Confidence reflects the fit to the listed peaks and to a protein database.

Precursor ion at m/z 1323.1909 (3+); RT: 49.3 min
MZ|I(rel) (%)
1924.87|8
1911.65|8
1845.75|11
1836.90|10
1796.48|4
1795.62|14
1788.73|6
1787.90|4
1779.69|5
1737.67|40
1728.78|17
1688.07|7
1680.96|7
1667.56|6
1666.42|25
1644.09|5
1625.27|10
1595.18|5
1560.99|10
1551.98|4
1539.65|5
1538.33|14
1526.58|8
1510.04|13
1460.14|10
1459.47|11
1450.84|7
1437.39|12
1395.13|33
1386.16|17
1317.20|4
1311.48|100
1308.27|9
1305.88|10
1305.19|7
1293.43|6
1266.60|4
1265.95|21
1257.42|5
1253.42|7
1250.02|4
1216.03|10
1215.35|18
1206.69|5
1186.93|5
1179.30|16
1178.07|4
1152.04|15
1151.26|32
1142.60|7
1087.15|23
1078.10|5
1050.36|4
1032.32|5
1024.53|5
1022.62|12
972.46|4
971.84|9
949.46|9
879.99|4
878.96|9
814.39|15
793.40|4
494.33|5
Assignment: EETTEEETTEEETGAEETGEETGSEDNGSSEAVTDMK
Chance of being right: 0.99
Alternatives: none found
PTMs: none
Molecular formula: C153H239N39O82S
Calculated monoisotopic mass: 3966.5451 Da
Error: +1.4 ppm
Bonds covered: 23 of 36
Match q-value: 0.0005
Protein's organism: Butyrivibrio fibrisolvens
Precursor neutral mass: 3966.551 Da
Order not shown by the fragments: E1-E6, G19-E20, D26-S30, E31-A32, T34-D35, M36-K37
Ions assigned: 494.33 [y4] | 793.40 [y7] | 1253.42 [y12] | 1526.58 [y15] | 814.39 [y16^2] | 878.96 [y17^2] | 971.84 [y19^2] | 1022.62 [y20^2] | 1087.15 [y21^2] | 1151.26 [y22^2] | 1186.93 [y23^2] | 1215.35 [y24^2] | 1265.95 [y25^2] | 1395.13 [y27^2] | 1459.47 [y28^2] | 1510.04 [y29^2] | 1560.99 [y30^2] | 1625.27 [y31^2] | 1050.36 [b9] | 1179.30 [b10] | 1308.27 [b11] | 1437.39 [b12] | 1538.33 [b13] | 1666.42 [b15] | 1795.62 [b16] | 1250.02 [b23^2] | 1293.43 [b24^2] | 1688.07 [b32^2] | 1737.67 [b33^2] | 1845.75 [b35^2] | 1178.07 [y23-H2O^2] | 1386.16 [y27-H2O^2] | 1032.32 [b9-H2O] | 1728.78 [b33-H2O^2] | 1836.90 [b35-H2O^2] | 949.46 [b8 or y9-H2O] | 1317.20 [p-H2O^3] | 1667.56 [b15 isotope] | 1796.48 [b16 isotope]

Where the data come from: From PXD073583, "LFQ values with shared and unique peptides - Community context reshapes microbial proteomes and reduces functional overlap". Synthetic consortia of gut-derived bacteria were grown as single cultures, pairwise cultures and four-member communities in YCFA medium with wheat straw fiber or fructose as the carbon source. Proteomes of cell pellets and supernatants were profiled to test how community partners, versus carbon source, shape each species' protein abundance and functional overlap. The sample: medium: YCFA medium. The proteins underwent trypsin digestion. The method of fragmentation was CID. The fragment scans are low resolution (about ±0.5 m/z).